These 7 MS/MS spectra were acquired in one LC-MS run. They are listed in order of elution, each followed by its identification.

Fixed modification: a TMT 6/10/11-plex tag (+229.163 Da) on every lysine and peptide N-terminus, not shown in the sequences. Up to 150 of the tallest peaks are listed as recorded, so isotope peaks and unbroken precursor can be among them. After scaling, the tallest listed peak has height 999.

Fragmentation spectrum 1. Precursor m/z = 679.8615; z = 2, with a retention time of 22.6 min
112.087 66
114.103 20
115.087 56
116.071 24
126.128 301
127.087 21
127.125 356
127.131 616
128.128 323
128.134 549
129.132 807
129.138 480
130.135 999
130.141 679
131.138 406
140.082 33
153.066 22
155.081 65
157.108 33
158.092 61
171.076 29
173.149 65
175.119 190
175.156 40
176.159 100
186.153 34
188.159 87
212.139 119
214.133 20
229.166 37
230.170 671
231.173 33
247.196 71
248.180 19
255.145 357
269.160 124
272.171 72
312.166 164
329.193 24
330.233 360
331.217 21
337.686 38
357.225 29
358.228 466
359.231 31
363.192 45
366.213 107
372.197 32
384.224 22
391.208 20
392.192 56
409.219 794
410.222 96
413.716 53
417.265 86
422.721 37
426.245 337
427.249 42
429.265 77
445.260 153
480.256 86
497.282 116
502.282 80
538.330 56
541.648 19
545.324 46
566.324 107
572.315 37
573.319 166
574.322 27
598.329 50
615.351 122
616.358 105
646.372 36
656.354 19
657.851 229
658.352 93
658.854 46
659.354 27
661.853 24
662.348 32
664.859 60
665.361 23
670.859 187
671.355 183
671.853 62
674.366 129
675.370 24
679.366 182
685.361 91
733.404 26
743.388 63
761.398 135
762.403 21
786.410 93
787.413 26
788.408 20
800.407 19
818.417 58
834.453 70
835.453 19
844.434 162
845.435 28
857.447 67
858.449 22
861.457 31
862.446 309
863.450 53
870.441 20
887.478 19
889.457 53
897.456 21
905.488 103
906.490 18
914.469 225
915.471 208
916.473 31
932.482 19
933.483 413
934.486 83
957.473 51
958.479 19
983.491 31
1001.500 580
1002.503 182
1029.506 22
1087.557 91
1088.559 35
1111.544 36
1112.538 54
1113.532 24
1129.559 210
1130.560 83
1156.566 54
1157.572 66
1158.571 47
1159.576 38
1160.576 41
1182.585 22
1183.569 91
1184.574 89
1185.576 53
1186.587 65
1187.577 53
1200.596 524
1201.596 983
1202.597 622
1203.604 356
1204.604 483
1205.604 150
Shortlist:
1. QSGATSTAPGPR [very strong]
Peak identities:
ion	m/z
R-NH3 immonium	112.087
reporter	126.128
int PG-CO	127.087
reporter	127.125
reporter	127.131
reporter	128.128
reporter	128.134
reporter	129.132
reporter	129.138
reporter	130.135
reporter	130.141
reporter	131.138
int PG	155.081
y1-H2O	157.108
y1-NH3	158.092
y1	175.119
tag ion	230.170
tag ion 13C	231.173
y2-NH3	255.145
y2	272.171
y3-NH3	312.166
y3	329.193
a1	330.233
b1	358.228
b1 13C	359.231
y4-NH3	409.219
y4-NH3 13C	410.222
a2	417.265
y4	426.245
y4 13C	427.249
b2	445.260
y5-NH3	480.256
y5	497.282
b3	502.282
a4	545.324
b4	573.319
b4 13C	574.322
y6	598.329
a5	646.372
b5-H2O	656.354
precursor-H2O++	670.859
precursor-H2O++ 13C	671.355
precursor-H2O++ 13C2	671.853
b5	674.366
b5 13C	675.370
y7	685.361
a6	733.404
b6-H2O	743.388
b6	761.398
b6 13C	762.403
y8	786.410
y8 13C	787.413
y8 13C2	788.408
a7	834.453
a7 13C	835.453
b7-H2O	844.434
b7-H2O 13C	845.435
y9	857.447
y9 13C	858.449
b7	862.446
b7 13C	863.450
a8	905.488
a8 13C	906.490
y10	914.469
y10 13C	915.471
y10 13C2	916.473
b8	933.483
b8 13C	934.486
y11-H2O	983.491
y11	1001.500
y11 13C	1002.503
b10	1087.557
b10 13C	1088.559

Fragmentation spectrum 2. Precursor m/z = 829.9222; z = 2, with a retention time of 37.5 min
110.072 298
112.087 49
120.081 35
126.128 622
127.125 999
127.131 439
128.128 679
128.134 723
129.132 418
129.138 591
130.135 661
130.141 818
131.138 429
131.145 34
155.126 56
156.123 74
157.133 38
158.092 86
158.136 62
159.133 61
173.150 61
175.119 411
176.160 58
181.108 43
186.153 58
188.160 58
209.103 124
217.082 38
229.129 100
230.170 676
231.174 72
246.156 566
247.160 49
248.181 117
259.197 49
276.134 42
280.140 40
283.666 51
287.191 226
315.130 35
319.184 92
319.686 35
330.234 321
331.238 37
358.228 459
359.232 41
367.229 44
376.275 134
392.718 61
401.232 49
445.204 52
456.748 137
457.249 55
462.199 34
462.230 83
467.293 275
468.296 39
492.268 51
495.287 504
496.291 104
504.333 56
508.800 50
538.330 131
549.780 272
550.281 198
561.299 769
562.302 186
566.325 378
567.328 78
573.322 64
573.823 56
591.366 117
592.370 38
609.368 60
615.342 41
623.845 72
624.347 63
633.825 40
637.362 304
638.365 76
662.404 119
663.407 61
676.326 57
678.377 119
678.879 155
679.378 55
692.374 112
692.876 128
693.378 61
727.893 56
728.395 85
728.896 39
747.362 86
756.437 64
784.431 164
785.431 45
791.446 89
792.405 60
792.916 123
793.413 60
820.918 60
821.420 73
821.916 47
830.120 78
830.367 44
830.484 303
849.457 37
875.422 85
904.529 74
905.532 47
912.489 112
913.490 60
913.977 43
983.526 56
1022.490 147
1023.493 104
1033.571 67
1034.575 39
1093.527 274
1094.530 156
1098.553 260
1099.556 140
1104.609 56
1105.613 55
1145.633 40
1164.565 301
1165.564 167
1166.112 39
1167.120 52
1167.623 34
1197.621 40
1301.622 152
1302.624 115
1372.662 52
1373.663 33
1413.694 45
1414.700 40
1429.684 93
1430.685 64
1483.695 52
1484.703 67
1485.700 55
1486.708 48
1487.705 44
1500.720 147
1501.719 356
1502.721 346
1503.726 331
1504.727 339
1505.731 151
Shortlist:
1. GAHAAFQADVSEAR [very strong]
Peak identities:
ion	m/z
H immonium	110.072
R-NH3 immonium	112.087
F immonium	120.081
reporter	126.128
reporter	127.125
reporter	127.131
reporter	128.128
reporter	128.134
reporter	129.132
reporter	129.138
reporter	130.135
reporter	130.141
reporter	131.138
reporter	131.145
y1-NH3	158.092
y1	175.119
int AH-CO	181.108
int AH	209.103
int SE	217.082
y2-NH3	229.129
tag ion	230.170
tag ion 13C	231.174
y2	246.156
y2 13C	247.160
a1	259.197
int FQ	276.134
int AHA	280.140
b1	287.191
int QAD	315.130
a2	330.234
a2 13C	331.238
b2	358.228
b2 13C	359.232
y4-NH3	445.204
b7++	456.748
b7++ 13C	457.249
int FQAD	462.199
y4	462.230
a3	467.293
a3 13C	468.296
b8++	492.268
b3	495.287
b3 13C	496.291
a4	538.330
b9++	549.780
b9++ 13C	550.281
y5	561.299
y5 13C	562.302
b4	566.325
b4 13C	567.328
a5	609.368
b11-H2O++	633.825
b5	637.362
b5 13C	638.365
y6	676.326
y7	747.362
a6	756.437
b6	784.431
b6 13C	785.431
precursor-H2O++	820.918
precursor-NH3++	821.420
precursor-NH3++ 13C	821.916
y8	875.422
b7	912.489
b7 13C	913.490
b8	983.526
y9	1022.490
y9 13C	1023.493
y10	1093.527
y10 13C	1094.530
b9	1098.553
b9 13C	1099.556
y11	1164.565
y11 13C	1165.564
b10	1197.621
y12	1301.622
y12 13C	1302.624
y13	1372.662
y13 13C	1373.663
b12	1413.694
b12 13C	1414.700
Probable second peptide in the scan: HKYEETHAELEASQK (3+, m/z 829.78): y1 376.275, y2 504.333, y3 591.366, y4 662.404, y5 791.446, y6 904.529, y7 1033.571, y8 1104.609, b5 1145.633

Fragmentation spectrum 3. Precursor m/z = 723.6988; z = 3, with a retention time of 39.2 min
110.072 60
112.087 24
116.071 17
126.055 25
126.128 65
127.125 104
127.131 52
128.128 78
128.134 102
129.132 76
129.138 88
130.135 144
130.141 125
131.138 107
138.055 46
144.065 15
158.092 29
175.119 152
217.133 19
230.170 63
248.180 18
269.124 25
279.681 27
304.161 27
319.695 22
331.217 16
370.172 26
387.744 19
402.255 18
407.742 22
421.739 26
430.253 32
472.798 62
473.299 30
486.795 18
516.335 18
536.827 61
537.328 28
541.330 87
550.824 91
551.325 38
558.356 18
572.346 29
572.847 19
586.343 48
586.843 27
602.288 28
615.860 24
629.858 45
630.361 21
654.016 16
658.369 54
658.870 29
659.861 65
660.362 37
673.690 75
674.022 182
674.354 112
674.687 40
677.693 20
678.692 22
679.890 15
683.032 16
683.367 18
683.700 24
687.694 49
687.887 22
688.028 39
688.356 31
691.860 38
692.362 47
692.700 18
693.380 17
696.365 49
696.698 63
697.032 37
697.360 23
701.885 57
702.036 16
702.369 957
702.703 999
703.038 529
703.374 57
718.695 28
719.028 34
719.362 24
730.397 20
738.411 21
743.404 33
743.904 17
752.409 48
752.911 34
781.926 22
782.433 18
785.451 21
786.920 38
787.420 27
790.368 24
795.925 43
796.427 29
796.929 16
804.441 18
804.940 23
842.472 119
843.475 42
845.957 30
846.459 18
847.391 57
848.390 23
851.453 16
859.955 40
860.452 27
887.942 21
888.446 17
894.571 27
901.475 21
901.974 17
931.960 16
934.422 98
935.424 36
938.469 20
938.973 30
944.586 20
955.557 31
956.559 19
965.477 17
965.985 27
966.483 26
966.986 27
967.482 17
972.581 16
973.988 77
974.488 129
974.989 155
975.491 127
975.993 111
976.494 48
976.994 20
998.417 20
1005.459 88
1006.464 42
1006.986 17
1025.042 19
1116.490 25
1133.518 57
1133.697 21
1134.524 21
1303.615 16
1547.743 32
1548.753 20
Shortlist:
1. TARPFGIQASGSTSQM[+15.9949]ER [very strong]
Peak identities:
ion	m/z
R-NH3 immonium	112.087
reporter	126.128
reporter	127.125
reporter	127.131
reporter	128.128
reporter	128.134
reporter	129.132
reporter	129.138
reporter	130.135
reporter	130.141
reporter	131.138
y1-NH3	158.092
y1	175.119
tag ion	230.170
b3++	279.681
y2	304.161
b4-NH3++	319.695
b1	331.217
b2	402.255
b6-NH3++	421.739
b6++	430.253
b7++	486.795
b3-NH3	541.330
b8++	550.824
b8++ 13C	551.325
b3	558.356
b9++	586.343
b9++ 13C	586.843
y5-CH4SO	602.288
b10++	629.858
b10++ 13C	630.361
b11++	658.369
b11++ 13C	658.870
b12++	701.885
precursor-CH4SO+++	702.369
precursor-CH4SO+++ 13C	702.703
precursor-CH4SO+++ 13C2	703.038
precursor-CH4SO+++ 13C3	703.374
b13-H2O++	743.404
b13-H2O++ 13C	743.904
b13++	752.409
b13++ 13C	752.911
b5-NH3	785.451
b14-H2O++	786.920
b14-H2O++ 13C	787.420
y7-CH4SO	790.368
b14++	795.925
b14++ 13C	796.427
b14++ 13C2	796.929
b6-NH3	842.472
b6-NH3 13C	843.475
y8-CH4SO	847.391
y8-CH4SO 13C	848.390
b15++	859.955
b15++ 13C	860.452
y9-CH4SO	934.422
y9-CH4SO 13C	935.424
a7	944.586
b7-NH3	955.557
b7-NH3 13C	956.559
b7	972.581
y9	998.417
y10-CH4SO	1005.459
y10-CH4SO 13C	1006.464
y11-CH4SO	1133.518
y11-CH4SO 13C	1134.524
y13-CH4SO	1303.615
y15-CH4SO	1547.743
y15-CH4SO 13C	1548.753

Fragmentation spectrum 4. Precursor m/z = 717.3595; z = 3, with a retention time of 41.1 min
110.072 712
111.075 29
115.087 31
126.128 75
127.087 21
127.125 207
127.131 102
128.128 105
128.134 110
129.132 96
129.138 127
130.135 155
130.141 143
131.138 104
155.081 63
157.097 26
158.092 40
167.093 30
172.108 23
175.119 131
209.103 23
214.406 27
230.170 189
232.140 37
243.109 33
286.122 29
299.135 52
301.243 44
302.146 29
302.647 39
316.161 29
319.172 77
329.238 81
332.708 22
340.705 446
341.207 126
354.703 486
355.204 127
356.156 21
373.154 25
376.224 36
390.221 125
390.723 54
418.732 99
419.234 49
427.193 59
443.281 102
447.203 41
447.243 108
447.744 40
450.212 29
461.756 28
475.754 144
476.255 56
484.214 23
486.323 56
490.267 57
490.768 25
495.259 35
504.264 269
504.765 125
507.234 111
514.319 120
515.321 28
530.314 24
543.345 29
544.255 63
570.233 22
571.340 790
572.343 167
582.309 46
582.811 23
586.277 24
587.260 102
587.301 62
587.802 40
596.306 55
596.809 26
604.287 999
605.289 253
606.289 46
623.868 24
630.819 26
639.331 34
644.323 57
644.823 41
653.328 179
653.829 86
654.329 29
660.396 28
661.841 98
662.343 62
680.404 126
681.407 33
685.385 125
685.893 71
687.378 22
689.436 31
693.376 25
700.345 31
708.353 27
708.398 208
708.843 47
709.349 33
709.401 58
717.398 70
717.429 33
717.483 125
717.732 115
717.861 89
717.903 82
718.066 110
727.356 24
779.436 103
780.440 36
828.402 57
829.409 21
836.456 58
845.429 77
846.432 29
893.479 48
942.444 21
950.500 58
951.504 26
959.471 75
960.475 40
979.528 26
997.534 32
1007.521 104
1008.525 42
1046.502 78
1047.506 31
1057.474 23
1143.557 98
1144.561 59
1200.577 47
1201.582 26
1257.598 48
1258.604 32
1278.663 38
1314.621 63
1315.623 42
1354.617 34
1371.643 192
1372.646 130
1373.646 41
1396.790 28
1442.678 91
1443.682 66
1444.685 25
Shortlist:
1. VNAGHAGGGGPSNQLPGMSGR [very strong]
Peak identities:
ion	m/z
H immonium	110.072
H immonium 13C	111.075
reporter	126.128
int GP-CO	127.087
reporter	127.125
reporter	127.131
reporter	128.128
reporter	128.134
reporter	129.132
reporter	129.138
reporter	130.135
reporter	130.141
reporter	131.138
int GP	155.081
y1-NH3	158.092
y1	175.119
int HA	209.103
tag ion	230.170
y2	232.140
int NQ	243.109
int PGM	286.122
int PSN	299.135
a1	301.243
y3-NH3	302.146
y6++	302.647
y3	319.172
b1	329.238
b5++	354.703
b5++ 13C	355.204
int GPSN	356.156
int PGMS	373.154
b6++	390.221
b6++ 13C	390.723
b7++	418.732
b7++ 13C	419.234
int PSNQ	427.193
b2	443.281
b8++	447.243
b8++ 13C	447.744
y4	450.212
b9++	475.754
b9++ 13C	476.255
a3	486.323
b10-H2O++	495.259
b10++	504.264
b10++ 13C	504.765
y5	507.234
b3	514.319
b3 13C	515.321
a4	543.345
b4	571.340
b4 13C	572.343
y6-H2O	586.277
y6-NH3	587.260
b12-H2O++	587.301
b12-H2O++ 13C	587.802
b12++	596.306
b12++ 13C	596.809
y6	604.287
y6 13C	605.289
y6 13C2	606.289
b13-H2O++	644.323
b13-H2O++ 13C	644.823
b13++	653.328
b13++ 13C	653.829
b13++ 13C2	654.329
a5	680.404
a5 13C	681.407
y7-NH3	700.345
b14-H2O++	708.353
b5	708.398
b14-NH3++	708.843
b14-NH3++ 13C	709.349
b5 13C	709.401
b6	779.436
b6 13C	780.440
y8-NH3	828.402
y8-NH3 13C	829.409
b7	836.456
y8	845.429
y8 13C	846.432
b8	893.479
y9-NH3	942.444
b9	950.500
b9 13C	951.504
y9	959.471
y9 13C	960.475
a10	979.528
b10	1007.521
b10 13C	1008.525
y10	1046.502
y10 13C	1047.506
y11	1143.557
y11 13C	1144.561
y12	1200.577
y12 13C	1201.582
y13	1257.598
y13 13C	1258.604
y14	1314.621
y14 13C	1315.623
y15-NH3	1354.617
y15	1371.643
y15 13C	1372.646
y15 13C2	1373.646
y16	1442.678
y16 13C	1443.682
y16 13C2	1444.685

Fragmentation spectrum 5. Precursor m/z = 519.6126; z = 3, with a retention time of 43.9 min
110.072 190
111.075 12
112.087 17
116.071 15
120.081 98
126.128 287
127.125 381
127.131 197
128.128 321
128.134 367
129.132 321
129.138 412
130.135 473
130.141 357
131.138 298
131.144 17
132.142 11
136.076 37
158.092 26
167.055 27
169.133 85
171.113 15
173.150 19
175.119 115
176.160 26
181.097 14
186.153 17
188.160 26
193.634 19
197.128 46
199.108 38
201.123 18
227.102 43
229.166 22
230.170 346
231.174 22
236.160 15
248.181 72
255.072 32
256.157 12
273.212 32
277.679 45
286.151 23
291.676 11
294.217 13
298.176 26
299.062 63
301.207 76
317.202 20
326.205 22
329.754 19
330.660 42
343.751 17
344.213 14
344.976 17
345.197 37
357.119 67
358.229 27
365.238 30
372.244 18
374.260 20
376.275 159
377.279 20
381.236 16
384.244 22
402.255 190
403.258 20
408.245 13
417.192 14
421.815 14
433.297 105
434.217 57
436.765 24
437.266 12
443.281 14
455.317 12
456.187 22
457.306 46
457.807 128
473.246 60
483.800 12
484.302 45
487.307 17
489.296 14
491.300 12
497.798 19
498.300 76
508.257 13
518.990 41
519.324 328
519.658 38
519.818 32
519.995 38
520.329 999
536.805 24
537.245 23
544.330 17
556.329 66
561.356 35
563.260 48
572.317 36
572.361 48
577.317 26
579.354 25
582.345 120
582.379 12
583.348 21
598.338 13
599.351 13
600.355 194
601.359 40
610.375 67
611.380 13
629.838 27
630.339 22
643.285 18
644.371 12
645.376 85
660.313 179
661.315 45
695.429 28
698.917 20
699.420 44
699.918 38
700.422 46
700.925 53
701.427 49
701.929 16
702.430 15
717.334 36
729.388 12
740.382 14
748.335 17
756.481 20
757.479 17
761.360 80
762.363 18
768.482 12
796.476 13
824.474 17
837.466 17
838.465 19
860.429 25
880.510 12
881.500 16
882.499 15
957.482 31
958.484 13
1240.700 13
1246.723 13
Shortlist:
1. ATPTPVTPEMQR [very strong]
Peak identities:
ion	m/z
R-NH3 immonium	112.087
reporter	126.128
reporter	127.125
reporter	127.131
reporter	128.128
reporter	128.134
reporter	129.132
reporter	129.138
reporter	130.135
reporter	130.141
reporter	131.138
reporter	131.144
reporter 13C	132.142
y1-NH3	158.092
y1	175.119
tag ion	230.170
tag ion 13C	231.174
a1	273.212
y2-NH3	286.151
int TPV	298.176
b1	301.207
y5++	330.660
a2	374.260
b2-H2O	384.244
b2	402.255
b2 13C	403.258
y3-NH3	417.192
y3	434.217
y4	563.260
a4	572.361
b4-H2O	582.345
b4-H2O 13C	583.348
b4	600.355
b4 13C	601.359
y5-NH3	643.285
y5	660.313
y5 13C	661.315
y6	761.360
y6 13C	762.363
a6	768.482
b6	796.476
y7	860.429
y8	957.482
y8 13C	958.484

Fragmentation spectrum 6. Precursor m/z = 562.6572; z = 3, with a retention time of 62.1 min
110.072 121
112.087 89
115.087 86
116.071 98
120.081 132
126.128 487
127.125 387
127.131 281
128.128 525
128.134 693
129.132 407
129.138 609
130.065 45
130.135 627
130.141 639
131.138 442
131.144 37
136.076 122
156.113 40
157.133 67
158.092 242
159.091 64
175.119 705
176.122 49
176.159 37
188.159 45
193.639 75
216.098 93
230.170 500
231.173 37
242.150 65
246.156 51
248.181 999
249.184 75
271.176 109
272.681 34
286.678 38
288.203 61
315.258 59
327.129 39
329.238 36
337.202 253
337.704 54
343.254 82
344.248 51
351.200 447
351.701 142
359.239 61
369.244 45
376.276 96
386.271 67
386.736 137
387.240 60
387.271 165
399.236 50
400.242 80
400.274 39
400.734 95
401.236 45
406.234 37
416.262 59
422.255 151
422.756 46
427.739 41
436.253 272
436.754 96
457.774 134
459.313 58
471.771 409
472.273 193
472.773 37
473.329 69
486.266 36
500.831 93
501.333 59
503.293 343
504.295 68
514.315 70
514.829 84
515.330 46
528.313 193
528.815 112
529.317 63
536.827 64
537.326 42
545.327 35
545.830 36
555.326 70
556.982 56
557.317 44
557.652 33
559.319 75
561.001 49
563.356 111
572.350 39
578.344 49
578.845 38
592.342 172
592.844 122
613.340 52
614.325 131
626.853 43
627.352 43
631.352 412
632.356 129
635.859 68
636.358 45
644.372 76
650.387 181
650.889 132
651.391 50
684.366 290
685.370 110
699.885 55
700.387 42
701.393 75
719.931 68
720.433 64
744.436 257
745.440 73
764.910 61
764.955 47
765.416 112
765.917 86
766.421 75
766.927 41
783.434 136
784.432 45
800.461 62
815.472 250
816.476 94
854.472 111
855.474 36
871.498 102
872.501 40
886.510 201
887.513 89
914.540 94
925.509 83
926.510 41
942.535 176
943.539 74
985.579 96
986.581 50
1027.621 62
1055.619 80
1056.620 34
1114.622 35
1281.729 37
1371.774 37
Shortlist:
1. RWEVAALQSQLR [very strong]
Peak identities:
ion	m/z
R-NH3 immonium	112.087
reporter	126.128
reporter	127.125
reporter	127.131
reporter	128.128
reporter	128.134
reporter	129.132
reporter	129.138
reporter	130.135
reporter	130.141
reporter	131.138
reporter	131.144
y1-NH3	158.092
W immonium	159.091
y1	175.119
y1 13C	176.122
b1++	193.639
int QS	216.098
tag ion	230.170
tag ion 13C	231.173
int LQ	242.150
y2-NH3	271.176
b2++	286.678
y2	288.203
b3++	351.200
b3++ 13C	351.701
b1	386.271
y3-NH3	399.236
b4++	400.734
b4++ 13C	401.236
y3	416.262
b5-NH3++	427.739
b5++	436.253
b5++ 13C	436.754
b6++	471.771
b6++ 13C	472.273
b6++ 13C2	472.773
y4-NH3	486.266
y4	503.293
y4 13C	504.295
b7++	528.313
b7++ 13C	528.815
b7++ 13C2	529.317
b2-NH3	555.326
precursor-NH3+++	556.982
precursor-NH3+++ 13C	557.317
precursor-NH3+++ 13C2	557.652
b2	572.350
b8++	592.342
b8++ 13C	592.844
y5-H2O	613.340
y5-NH3	614.325
b9-H2O++	626.853
b9-H2O++ 13C	627.352
y5	631.352
y5 13C	632.356
b9++	635.859
b9++ 13C	636.358
b3-NH3	684.366
b3-NH3 13C	685.370
b10++	699.885
b10++ 13C	700.387
b3	701.393
y6	744.436
y6 13C	745.440
b4-NH3	783.434
b4-NH3 13C	784.432
b4	800.461
y7	815.472
y7 13C	816.476
b5-NH3	854.472
b5-NH3 13C	855.474
b5	871.498
b5 13C	872.501
y8	886.510
y8 13C	887.513
a6	914.540
b6-NH3	925.509
b6-NH3 13C	926.510
b6	942.535
b6 13C	943.539
y9	985.579
y9 13C	986.581
a7	1027.621
b7	1055.619
b7 13C	1056.620
y10	1114.622

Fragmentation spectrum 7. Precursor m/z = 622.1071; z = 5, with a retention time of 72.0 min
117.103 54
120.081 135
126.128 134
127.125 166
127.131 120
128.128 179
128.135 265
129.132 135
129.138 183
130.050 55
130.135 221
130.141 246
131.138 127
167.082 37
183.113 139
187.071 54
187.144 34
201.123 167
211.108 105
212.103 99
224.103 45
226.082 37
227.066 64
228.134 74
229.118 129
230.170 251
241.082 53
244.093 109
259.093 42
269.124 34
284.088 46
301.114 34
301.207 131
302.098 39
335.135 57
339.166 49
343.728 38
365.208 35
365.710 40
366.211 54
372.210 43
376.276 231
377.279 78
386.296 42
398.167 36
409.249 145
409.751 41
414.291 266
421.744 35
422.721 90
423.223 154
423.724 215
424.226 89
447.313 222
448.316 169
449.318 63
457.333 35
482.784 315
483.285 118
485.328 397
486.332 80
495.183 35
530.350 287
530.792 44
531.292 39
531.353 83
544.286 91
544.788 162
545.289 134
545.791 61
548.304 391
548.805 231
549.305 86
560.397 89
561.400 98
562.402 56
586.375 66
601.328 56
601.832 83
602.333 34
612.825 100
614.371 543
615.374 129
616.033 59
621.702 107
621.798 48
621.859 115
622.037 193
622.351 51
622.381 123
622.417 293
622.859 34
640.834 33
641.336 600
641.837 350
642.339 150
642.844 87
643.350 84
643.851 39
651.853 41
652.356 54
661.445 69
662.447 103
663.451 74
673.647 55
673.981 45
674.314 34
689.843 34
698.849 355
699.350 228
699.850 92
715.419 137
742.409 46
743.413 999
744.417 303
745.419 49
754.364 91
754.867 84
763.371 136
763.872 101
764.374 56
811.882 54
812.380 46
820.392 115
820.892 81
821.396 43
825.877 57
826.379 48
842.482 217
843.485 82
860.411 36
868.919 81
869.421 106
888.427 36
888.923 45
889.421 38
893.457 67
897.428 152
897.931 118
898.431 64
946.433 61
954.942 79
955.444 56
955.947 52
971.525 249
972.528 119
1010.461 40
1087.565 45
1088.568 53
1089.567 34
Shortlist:
1. ALAEEVEVQDGPNEDGEMFMRPGK [very strong]
Peak identities:
ion	m/z
F immonium	120.081
reporter	126.128
reporter	127.125
reporter	127.131
reporter	128.128
reporter	128.135
reporter	129.132
reporter	129.138
reporter	130.135
reporter	130.141
reporter	131.138
int GE	187.071
int EV-CO	201.123
int EV-H2O	211.108
int PN	212.103
int VQ	228.134
int EV	229.118
tag ion	230.170
int EE-H2O	241.082
int QD	244.093
int EE	259.093
int GPN	269.124
int EDG-H2O	284.088
int QDG	301.114
b1	301.207
int EDG	302.098
y4++	343.728
y1	376.276
y1 13C	377.279
a2	386.296
int QDGP	398.167
y5++	409.249
y5++ 13C	409.751
b2	414.291
a3	457.333
y6++	482.784
y6++ 13C	483.285
b3	485.328
b3 13C	486.332
y3	530.350
y3 13C	531.353
y7++	548.304
y7++ 13C	548.805
y7++ 13C2	549.305
a4	586.375
y8++	612.825
b4	614.371
b4 13C	615.374
y9++	641.336
y9++ 13C	641.837
y9++ 13C2	642.339
y9++ 13C3	642.844
y10-H2O++	689.843
y10++	698.849
y10++ 13C	699.350
y10++ 13C2	699.850
a5	715.419
b5	743.413
b5 13C	744.417
b5 13C2	745.419
y11-H2O++	754.364
y11-H2O++ 13C	754.867
y11++	763.371
y11++ 13C	763.872
y11++ 13C2	764.374
y12-NH3++	811.882
y12-NH3++ 13C	812.380
y12++	820.392
y12++ 13C	820.892
y12++ 13C2	821.396
b6	842.482
b6 13C	843.485
y13-NH3++	860.411
y13++	868.919
y13++ 13C	869.421
y14-H2O++	888.427
y14-NH3++	888.923
y14-NH3++ 13C	889.421
y14++	897.428
y14++ 13C	897.931
y14++ 13C2	898.431
y15-NH3++	946.433
y15++	954.942
y15++ 13C	955.444
y15++ 13C2	955.947
b7	971.525
b7 13C	972.528
y16-NH3++	1010.461

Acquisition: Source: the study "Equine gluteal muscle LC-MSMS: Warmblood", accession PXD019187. Organism(s): Equus caballus. Snap-frozen gluteal muscle in RIPA buffer; FASP trypsin digest; C18 desalting; TMT10 labelling, pooled; OFFGEL fractionation into 12 fractions; EASY-nLC 1200 C18 nano-LC; Q Exactive HF-X, top 20 HCD. The sample: strain: Warmblood; material: gluteus medius muscle; mixed groups: myofibrillar myopathy and control horses in one TMT10 set; extract: RIPA buffer protein extract, tryptic peptides. The proteins underwent trypsin digestion.